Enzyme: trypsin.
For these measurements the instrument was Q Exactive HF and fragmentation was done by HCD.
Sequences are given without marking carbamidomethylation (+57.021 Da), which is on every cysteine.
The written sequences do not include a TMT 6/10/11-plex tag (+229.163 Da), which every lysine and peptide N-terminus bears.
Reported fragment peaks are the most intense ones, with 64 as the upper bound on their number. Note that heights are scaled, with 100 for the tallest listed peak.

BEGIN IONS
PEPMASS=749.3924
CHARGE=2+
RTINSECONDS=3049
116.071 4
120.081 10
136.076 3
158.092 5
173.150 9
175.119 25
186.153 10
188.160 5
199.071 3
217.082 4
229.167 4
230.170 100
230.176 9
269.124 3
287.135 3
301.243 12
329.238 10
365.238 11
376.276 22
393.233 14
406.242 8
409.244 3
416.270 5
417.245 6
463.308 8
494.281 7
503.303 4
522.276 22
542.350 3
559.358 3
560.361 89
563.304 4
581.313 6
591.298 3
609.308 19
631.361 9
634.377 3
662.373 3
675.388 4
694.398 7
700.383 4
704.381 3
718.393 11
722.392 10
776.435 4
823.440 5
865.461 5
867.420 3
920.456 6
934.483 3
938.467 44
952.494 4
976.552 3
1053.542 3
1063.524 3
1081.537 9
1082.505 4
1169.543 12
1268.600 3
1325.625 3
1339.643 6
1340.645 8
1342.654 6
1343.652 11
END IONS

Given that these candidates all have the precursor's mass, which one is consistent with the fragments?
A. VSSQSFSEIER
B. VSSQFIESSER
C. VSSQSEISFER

A, peptide VSSQSFSEIER.

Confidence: 99%
Assignments: immonium F at 120.081, y1-NH3 at 158.092, y1 at 175.119, whole tag at 230.170, y2-NH3 at 287.135, a1 at 301.243, b1 at 329.238, b2 at 416.270, y3 at 417.245, b3 at 503.303, b4 at 631.361, b5-H2O at 700.383, b5 at 718.393, b6 at 865.461, y7 at 867.420, b7-H2O at 934.483, b7 at 952.494, a8 at 1053.542, b8-H2O at 1063.524, b8 at 1081.537, y9 at 1082.505, y10 at 1169.543
Likely interfering peptide: YESLTDPSK/2 at m/z 749.41, with y1 at 376.276, y2 at 463.308, b2 at 522.276, y3 at 560.361, b3 at 609.308, y4 at 675.388, b4 at 722.392, y5 at 776.435, b5 at 823.440, b6 at 938.467, y7 at 976.552